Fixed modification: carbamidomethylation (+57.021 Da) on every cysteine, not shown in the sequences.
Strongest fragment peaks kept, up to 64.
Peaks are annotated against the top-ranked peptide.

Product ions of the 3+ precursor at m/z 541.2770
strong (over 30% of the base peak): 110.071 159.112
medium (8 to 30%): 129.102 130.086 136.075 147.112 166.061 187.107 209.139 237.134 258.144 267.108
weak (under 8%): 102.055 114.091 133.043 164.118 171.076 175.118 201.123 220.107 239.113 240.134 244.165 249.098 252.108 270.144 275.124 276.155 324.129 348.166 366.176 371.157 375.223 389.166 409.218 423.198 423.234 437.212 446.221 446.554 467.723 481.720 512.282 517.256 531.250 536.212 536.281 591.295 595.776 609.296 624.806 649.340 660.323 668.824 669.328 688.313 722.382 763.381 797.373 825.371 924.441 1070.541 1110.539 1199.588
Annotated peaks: 110.071: Imm-H | 159.112: a2 | 187.107: b2 | 129.102: y1-H2O | 237.134: int(VH) | 147.112: y1 | 130.086: y1-NH3 | 258.144: y2-H2O | 209.139: int(VH-CO) | 267.108: int(HE) | 276.155: y2 | 512.282: y4 | 366.176: int(VHE) | 102.055: Imm-E | 375.223: y3 | 252.108: int(HN) | 239.113: int(HE-CO) | 669.328: y11²⁺ M+1 | 437.212: int(HEGL) | 668.824: y11²⁺ | 389.166: int(HNH) | 446.554: y11³⁺ M+1 | 446.221: y11³⁺ | 275.124: int(HH) | 249.098: int(HE-H2O) | 609.296: b6 | 348.166: int(VHE-H2O) | 763.381: y6 | 1199.588: y10 | 1070.541: y9 | 722.382: b7 | 649.340: y5 | 423.234: b4 | 423.198: int(VHEG) | 1110.539: b10 | 324.129: int(HEG)
First choice: SVVHEGLHNHHVEK
Estimated confidence: very strong
Molecular formula: C70H108N24O21 | Error: -1.8 ppm | Intensity explained: 79% | Backbone bonds with an ion: 12 of 13 | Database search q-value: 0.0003 | Order taken from the database: S1-V2

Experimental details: The sample was sourced from Rattus norvegicus. The sample: method: nanoLC-MS/MS, data-dependent acquisition, label-free. Cleaved with trypsin.